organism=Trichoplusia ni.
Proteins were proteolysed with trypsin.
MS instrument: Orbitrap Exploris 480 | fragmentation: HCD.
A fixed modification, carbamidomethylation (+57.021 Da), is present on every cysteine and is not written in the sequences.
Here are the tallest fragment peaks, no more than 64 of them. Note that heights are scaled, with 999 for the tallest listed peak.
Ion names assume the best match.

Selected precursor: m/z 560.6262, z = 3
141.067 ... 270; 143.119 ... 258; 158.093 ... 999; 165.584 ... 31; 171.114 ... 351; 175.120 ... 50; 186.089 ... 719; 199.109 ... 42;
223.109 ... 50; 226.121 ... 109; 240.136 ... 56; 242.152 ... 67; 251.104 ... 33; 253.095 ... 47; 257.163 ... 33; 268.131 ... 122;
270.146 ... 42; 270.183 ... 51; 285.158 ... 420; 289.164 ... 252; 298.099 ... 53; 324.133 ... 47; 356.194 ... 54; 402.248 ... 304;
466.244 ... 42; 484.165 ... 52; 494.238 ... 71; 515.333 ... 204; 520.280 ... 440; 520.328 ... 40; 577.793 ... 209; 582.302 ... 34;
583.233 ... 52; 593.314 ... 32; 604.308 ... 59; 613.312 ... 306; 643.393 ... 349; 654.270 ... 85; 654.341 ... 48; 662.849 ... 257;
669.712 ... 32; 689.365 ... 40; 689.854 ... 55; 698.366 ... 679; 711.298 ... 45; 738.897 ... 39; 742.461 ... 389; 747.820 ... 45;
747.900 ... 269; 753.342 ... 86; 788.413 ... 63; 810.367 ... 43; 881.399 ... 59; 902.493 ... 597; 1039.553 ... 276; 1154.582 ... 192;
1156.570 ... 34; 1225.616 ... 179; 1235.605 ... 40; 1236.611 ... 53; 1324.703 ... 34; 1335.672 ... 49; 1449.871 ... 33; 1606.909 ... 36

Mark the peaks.
158.093: a2 | 186.089: b2 | 698.366: y13 2+ | 902.493: y8 | 520.280: y9 2+ | 285.158: b3 | 742.461: y7 | 171.114: internal-AV | 643.393: y6 | 613.312: y11 2+ | 402.248: y4 | 1039.553: y9 | 747.900: y14 2+ | 143.119: internal-AV-CO | 662.849: y12 2+ | 289.164: y3 | 577.793: y10 2+ | 515.333: y5 | 1154.582: y10 | 1225.616: y11 | 268.131: b3-NH3 | 242.152: internal-QI | 604.308: y11-H2O 2+ | 689.854: y13-NH3 2+ | 356.194: b4 | 298.099: internal-HC | 484.165: internal-ADHC | 270.183: internal-VAV | 175.120: y1 | 654.341: y12-NH3 2+ | 324.133: internal-ADH | 253.095: internal-DH | 689.365: y13-H2O 2+ | 738.897: y14-H2O 2+ | 257.163: a3

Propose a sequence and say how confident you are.
1. NAVAVADHCVQILGGR [very strong]

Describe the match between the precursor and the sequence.
Compared with the calculated m/z (560.6264), the error amounts to -0.3 ppm.

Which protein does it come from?
Short-chain specific acyl-CoA dehydrogenase, mitochondrial (LOC113494744, A0A7E5VL30), residues 352 to 367.

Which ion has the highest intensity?
The m/z 158.093 peak is a2, meaning the first 2 residues (NA), charge 1+, minus CO.

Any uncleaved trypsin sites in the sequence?
There are none.